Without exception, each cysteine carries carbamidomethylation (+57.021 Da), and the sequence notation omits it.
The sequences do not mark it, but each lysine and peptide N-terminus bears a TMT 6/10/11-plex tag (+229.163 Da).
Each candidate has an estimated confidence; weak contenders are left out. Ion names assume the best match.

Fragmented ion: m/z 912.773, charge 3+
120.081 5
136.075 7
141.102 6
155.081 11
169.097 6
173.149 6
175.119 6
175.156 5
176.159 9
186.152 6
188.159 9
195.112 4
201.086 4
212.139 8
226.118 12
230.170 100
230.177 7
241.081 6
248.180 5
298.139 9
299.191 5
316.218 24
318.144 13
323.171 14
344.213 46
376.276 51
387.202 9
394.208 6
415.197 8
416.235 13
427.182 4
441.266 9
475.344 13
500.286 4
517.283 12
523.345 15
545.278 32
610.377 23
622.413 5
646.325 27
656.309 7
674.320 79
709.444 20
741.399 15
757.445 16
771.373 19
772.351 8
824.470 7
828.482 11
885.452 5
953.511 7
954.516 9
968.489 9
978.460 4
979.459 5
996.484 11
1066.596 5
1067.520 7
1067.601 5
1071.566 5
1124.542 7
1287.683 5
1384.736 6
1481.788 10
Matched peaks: y1 +K (376.276), y2 +F (523.345), y3 +S (610.377), y4 +F (757.445), y5 +A (828.482), y8 +GGE (1071.566), b2 +GE (416.235), b3 +E (545.278), b4 +E (674.320), b5 +P (771.373), b7 +PQ (996.484), b8 +A (1067.520), b9 +G (1124.542), b4-H2O (656.309), b7-NH3 (979.459), a3 (517.283), a4 (646.325), a7 (968.489), int AGP (226.118), int PAE (298.139), int PPQ (323.171), int PPQA (394.208), int PAEE (427.182), Imm-F (120.081), intact tag (230.170)
Suggested sequence: GEEEPPQAGPAEEDGGEAFSFK
ID confidence: 0.99
Mods: only the fixed ones
Chemical formula: C114[13C]8H180N26[15N]2O43
Calculated mass: 2735.2968 Da
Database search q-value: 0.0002
Protein: Matrix remodeling associated 7 (A0A8D1J652)
Taxon: Sus scrofa
Precursor neutral mass: 2735.297 Da
Likely also present: NPPGYLEDSFVK, charge 2, m/z 912.50; its peaks: b2 (441.266), y2 (475.344), y3 (622.413), y4 (709.444), y5 (824.470), y6 (953.511), y7 (1066.596)

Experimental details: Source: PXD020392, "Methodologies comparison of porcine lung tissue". The origin of the sample is Sus scrofa domesticus. Lung proteins extracted by boiling in SDS/NP-40 lysis buffer, BCA and in-gel quantitation, TMT 11-plex labelling, peptide fractionation, Orbitrap LC-MS with MS2, SPS-MS3 or RTS-MS3 acquisition. The sample: material: lung tissue; tmt mix: control and hydrogen sulfide inhalation lung samples; fraction: fraction 4. Proteins were cut into peptides with trypsin. Fragmentation by HCD; spectra measured on Orbitrap Fusion Lumos.